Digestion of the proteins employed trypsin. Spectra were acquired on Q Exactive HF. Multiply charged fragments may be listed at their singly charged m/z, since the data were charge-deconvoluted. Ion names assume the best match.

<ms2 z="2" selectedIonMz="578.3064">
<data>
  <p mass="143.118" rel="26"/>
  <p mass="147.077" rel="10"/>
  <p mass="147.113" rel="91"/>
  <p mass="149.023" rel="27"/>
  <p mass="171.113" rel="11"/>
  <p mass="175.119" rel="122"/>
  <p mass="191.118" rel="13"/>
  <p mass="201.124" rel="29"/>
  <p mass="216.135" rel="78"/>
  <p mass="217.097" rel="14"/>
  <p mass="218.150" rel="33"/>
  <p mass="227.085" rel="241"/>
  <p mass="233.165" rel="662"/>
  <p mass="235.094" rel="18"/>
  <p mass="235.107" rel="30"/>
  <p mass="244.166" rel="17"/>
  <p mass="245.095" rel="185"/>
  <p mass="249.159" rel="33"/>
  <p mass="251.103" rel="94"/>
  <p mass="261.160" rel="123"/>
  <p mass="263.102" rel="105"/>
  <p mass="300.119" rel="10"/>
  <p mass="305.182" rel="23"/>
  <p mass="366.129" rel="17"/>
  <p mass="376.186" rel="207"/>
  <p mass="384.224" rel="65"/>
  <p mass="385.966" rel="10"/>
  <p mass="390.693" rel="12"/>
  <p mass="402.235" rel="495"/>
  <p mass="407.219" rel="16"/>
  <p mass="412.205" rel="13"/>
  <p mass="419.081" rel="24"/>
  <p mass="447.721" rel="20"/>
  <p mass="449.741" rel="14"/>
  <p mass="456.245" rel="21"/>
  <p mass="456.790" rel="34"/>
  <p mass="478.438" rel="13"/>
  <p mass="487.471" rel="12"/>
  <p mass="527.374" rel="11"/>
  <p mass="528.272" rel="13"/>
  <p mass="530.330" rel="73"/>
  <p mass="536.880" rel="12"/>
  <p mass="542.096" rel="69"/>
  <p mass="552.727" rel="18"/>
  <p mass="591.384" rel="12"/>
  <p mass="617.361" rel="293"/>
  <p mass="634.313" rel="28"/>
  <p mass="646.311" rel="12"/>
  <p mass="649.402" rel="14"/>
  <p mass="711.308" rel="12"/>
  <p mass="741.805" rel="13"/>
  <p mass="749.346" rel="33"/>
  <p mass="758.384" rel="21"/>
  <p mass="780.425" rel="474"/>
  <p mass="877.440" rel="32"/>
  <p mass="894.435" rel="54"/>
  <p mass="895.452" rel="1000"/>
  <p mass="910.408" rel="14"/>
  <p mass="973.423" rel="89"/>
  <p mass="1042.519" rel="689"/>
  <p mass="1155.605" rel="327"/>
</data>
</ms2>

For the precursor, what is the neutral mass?
1154.598 Da, i.e. (m/z − 1.00728) × 2.

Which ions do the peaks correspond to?
y1 147.113, y2 218.150, y3 305.182, y4 402.235, y5 530.330, y6 617.361, y7 780.425, y8 895.452, y9 1042.519, b2 261.160, b3 376.186, y2-NH3 201.124, y4-H2O 384.224, y8-H2O 877.440, a2 233.165, prec 1155.605, internal SK 216.135, internal FD-CO 235.107, internal YS 251.103, internal FD 263.102, internal DYS 366.129

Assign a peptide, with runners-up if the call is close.
LFDYSKPSAK, confident, 99%

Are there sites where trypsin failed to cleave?
There are none.

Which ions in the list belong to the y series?
y1, y2, y3, y4, y5, y6, y7, y8 and y9.